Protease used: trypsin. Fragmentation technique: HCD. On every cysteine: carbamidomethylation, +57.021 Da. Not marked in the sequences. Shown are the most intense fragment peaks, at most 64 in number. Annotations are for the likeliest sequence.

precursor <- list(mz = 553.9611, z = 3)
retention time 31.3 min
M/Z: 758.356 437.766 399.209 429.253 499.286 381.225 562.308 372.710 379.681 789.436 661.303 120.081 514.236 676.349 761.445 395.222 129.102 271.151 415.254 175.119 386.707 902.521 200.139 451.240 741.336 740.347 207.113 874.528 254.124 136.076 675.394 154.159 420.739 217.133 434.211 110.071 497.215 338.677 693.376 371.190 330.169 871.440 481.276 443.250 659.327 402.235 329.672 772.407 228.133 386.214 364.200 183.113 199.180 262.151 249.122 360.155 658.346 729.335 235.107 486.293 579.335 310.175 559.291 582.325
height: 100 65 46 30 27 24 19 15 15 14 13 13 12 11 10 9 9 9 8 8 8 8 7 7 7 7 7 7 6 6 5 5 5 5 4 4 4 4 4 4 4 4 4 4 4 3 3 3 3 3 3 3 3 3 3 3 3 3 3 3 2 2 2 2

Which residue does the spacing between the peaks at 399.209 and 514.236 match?
The spacing comes out at 115.027. That corresponds to aspartate (D), residue mass 115.027.

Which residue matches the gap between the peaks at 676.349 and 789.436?
Delta = 113.087; match: leucine or isoleucine (L/I) (residue mass 113.084).

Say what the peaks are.
175.12 (y1), 262.15 (y2), 399.21 (y3), 514.24 (y4), 661.30 (y5), 758.36 (y6), 379.68 (y6^2), 871.44 (y7), 271.15 (b2), 434.21 (b3), 562.31 (b4), 676.35 (b5), 338.68 (b5^2), 789.44 (b6), 395.22 (b6^2), 902.52 (b7), 740.35 (y6-H2O), 741.34 (y6-NH3), 254.12 (b2-NH3), 658.35 (b5-H2O), 659.33 (b5-NH3), 329.67 (b5-H2O^2), 330.17 (b5-NH3^2), 772.41 (b6-NH3), 386.21 (b6-H2O^2), 386.71 (b6-NH3^2), 443.25 (b7-NH3^2), 761.45 (a6), 874.53 (a7), 200.14 (internal NI-CO), 228.13 (internal NI), 360.16 (internal PFD), 497.22 (internal PFDH), 110.07 (imm H), 120.08 (imm F), 136.08 (imm Y)

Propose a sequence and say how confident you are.
NRYKNILPFDHSR
Posterior probability: 0.99
Could also be: nothing close

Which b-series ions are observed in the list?
b2, b3, b4, b5, b6 and b7.

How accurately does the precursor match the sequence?
Referenced to the computed m/z of 553.9620, the error is -1.6 ppm.